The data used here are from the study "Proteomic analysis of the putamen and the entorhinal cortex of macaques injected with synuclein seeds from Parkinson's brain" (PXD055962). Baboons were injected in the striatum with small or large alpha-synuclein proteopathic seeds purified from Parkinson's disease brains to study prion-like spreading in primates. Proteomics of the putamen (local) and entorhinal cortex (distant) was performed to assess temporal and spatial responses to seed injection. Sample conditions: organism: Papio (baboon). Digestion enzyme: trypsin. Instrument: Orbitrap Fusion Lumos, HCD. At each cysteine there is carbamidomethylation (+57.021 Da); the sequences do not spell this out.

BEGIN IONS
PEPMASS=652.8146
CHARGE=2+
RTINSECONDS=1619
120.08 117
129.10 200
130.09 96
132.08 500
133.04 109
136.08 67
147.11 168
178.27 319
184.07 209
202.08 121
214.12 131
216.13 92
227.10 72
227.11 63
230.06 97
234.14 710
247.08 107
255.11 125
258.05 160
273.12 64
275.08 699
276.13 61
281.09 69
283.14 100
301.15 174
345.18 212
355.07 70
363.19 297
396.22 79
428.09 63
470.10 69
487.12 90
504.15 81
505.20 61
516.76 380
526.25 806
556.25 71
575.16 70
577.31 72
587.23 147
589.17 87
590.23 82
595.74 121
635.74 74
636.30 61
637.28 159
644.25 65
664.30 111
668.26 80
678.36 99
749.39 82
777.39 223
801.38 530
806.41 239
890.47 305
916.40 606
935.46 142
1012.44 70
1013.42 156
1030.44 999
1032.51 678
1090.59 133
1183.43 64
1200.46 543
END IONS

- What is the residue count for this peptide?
  14 amino acid residues.

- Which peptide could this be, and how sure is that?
    GGSAPEGATYAAPR, 99%

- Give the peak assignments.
  m/z 1032.51: y10
m/z 516.76: y10 2+
m/z 806.41: y8
m/z 184.07: b3-H2O
m/z 935.46: y9
m/z 255.11: b4-H2O
m/z 202.08: b3
m/z 678.36: y6
m/z 749.39: y7
m/z 577.31: y5
m/z 136.08: imm(Y)
m/z 273.12: b4
Likely interfering peptide: NCNDFQYESK, 2+, precursor 652.76. Ions: y1 147.11, y2 234.14, b2 275.08, y3 363.19, b4 504.15, y4 526.25, y6 801.38, y7 916.40, y8 1030.44